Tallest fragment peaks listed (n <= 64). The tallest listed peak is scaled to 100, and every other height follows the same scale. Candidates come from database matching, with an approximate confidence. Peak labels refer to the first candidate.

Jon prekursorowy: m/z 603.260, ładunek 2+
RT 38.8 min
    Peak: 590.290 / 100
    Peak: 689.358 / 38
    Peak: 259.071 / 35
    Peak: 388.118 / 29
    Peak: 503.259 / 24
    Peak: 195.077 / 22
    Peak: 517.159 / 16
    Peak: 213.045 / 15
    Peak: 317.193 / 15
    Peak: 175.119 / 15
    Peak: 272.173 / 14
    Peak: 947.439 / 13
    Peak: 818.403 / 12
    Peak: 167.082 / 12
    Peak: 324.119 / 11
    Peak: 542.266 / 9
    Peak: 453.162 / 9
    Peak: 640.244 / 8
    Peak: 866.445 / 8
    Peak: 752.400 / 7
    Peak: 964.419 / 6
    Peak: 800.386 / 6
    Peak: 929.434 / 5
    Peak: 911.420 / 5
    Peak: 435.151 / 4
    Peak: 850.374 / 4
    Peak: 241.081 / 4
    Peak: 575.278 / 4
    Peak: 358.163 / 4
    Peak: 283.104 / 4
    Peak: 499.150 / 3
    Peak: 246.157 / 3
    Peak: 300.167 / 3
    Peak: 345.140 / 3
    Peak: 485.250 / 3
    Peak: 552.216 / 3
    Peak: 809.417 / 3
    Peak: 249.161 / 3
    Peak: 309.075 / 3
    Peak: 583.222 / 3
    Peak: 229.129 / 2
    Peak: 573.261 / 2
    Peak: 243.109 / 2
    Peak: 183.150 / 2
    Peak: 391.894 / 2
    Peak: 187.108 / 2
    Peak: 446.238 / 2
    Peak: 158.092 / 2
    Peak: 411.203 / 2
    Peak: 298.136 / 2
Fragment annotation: y_1 +R = 175.12, y_2 +A = 246.16, y_3 +A = 317.19, y_4 +E = 446.24, y_5 +G = 503.26, y_6 +S = 590.29, y_7 +V = 689.36, y_8 +E = 818.40, y_9 +E = 947.44, b_2 +[Gln->pyro-Glu]-QM[Oxidation] = 259.07, b_3 +E = 388.12, b_4 +E = 517.16, y_1-NH3 = 158.09, y_2-NH3 = 229.13, y_3-NH3 = 300.17, y_5-H2O = 485.25, y_6-NH3 = 573.26, y_8-H2O = 800.39, y_9-H2O = 929.43, b_2-CH4SO = 195.08, b_3-CH4SO = 324.12, b_4-CH4SO = 453.16, b_4-H2O = 499.15, internal-VS = 187.11, internal-SGEA = 345.14, internal-EEV = 358.16
Rank 1: [Gln->pyro-Glu]-QM[Oxidation]EEVSGEAAR
Confidence: confident, 99%
Mods: cyclisation to pyroglutamate on the N-terminus and oxidation on M2
Monoisotopic mass: 1204.5030 Da
Intensity explained: 75%
Cleavages seen: 9 of 10
Order not fixed by the main ion series: Q1-M2

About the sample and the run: Sampled organism(s): Chlamydomonas reinhardtii. Proteins were subjected to digestion with trypsin. Recorded on Q Exactive HF.